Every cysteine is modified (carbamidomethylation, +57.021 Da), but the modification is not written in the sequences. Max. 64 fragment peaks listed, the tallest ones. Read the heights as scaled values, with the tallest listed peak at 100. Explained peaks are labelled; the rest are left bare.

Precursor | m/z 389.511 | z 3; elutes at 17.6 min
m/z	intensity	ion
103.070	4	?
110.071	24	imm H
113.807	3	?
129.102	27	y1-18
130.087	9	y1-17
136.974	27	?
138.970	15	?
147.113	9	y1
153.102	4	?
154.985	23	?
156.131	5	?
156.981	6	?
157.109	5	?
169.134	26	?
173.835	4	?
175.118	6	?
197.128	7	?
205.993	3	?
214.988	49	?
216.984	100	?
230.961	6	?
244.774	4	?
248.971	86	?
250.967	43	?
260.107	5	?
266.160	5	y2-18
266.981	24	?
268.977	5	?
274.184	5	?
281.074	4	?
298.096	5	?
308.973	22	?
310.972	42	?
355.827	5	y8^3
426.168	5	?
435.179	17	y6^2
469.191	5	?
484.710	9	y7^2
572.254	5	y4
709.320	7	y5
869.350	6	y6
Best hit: TPVCHQCHK
Probability correct: 90%
Formula: C47H75N17O14S2 | Explained intensity: 18% | Backbone bonds with an ion: 6 of 8 | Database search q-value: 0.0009 | Protein's organism: Homo sapiens | Neutral mass: 1165.511 Da | Order taken from the database: Q6-H8

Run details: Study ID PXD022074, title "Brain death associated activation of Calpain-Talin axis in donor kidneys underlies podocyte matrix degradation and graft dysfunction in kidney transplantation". In terms of species, the sample is from Homo sapiens. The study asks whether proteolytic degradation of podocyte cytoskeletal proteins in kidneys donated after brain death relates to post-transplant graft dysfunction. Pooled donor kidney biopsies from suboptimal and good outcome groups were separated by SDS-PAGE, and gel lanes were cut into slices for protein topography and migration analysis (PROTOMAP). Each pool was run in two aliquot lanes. Recorded for this sample: run type: fraction series; material: kidney cortex biopsy, pooled; fraction: gel slice 13. enzyme=trypsin. The mass spectrometer was Q Exactive HF.